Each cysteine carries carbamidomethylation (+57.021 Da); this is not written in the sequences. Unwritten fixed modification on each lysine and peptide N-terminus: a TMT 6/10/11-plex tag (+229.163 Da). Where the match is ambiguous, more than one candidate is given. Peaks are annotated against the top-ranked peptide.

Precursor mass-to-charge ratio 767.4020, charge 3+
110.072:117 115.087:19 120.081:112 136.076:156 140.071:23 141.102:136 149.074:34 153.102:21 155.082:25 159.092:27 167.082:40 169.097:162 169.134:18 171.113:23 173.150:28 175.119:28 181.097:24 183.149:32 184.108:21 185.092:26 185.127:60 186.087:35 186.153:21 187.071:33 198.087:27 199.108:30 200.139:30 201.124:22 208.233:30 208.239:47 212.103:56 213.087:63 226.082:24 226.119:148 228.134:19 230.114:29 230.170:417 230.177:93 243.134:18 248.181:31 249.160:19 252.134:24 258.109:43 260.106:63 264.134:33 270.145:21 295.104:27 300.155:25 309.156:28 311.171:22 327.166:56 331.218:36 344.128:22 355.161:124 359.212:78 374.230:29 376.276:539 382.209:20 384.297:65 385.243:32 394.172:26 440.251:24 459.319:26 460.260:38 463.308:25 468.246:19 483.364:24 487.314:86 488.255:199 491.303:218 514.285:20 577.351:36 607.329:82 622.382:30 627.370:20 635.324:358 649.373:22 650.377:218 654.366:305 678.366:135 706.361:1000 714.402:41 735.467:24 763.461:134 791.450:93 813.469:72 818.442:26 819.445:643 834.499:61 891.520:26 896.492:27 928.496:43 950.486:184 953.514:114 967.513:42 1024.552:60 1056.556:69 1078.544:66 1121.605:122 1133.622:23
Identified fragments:
y1: 376.276
y2: 491.303
y3: 654.366
y5: 896.492
y6: 953.514
y7: 1024.552
y8: 1121.605
b1: 359.212
b2: 488.255
b3: 635.324
b4: 706.361
b5: 819.445
b6: 950.486
b7: 1078.544
a1: 331.218
a2: 460.260
a3: 607.329
a4: 678.366
a5: 791.450
PA-CO internal: 141.102
PA internal: 169.097
TP-CO internal: 171.113
TP-H2O internal: 181.097
AI internal: 185.127
GE internal: 187.071
TP internal: 199.108
QT-H2O internal: 212.103
PAG internal: 226.119
QT internal: 230.114
EL internal: 243.134
TPA-H2O internal: 252.134
AGE internal: 258.109
MQ internal: 260.106
TPA internal: 270.145
GEL internal: 300.155
QTP-H2O internal: 309.156
QTP internal: 327.166
PAGE internal: 355.161
PAGEL internal: 468.246
imm F: 120.081
imm Y: 136.076
intact tag: 230.170
Ranking:
  EEFAIMQTPAGELYDK, near certain
Mods: only the fixed ones; Monoisotopic mass: 2299.1812 Da; Precursor mass error: +1.3 ppm; Share of listed intensity explained: 73%; Backbone bonds with an ion: 14 of 15; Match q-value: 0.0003; Measured neutral mass: 2299.184 Da

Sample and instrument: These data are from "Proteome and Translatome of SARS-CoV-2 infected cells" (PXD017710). Taxonomy: Homo sapiens. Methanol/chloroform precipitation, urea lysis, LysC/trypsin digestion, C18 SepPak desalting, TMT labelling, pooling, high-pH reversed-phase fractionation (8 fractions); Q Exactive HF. Recorded for this sample: run type: fraction series; material: cells; fraction: 4. The digesting enzyme was trypsin. These are HCD spectra acquired on Q Exactive HF.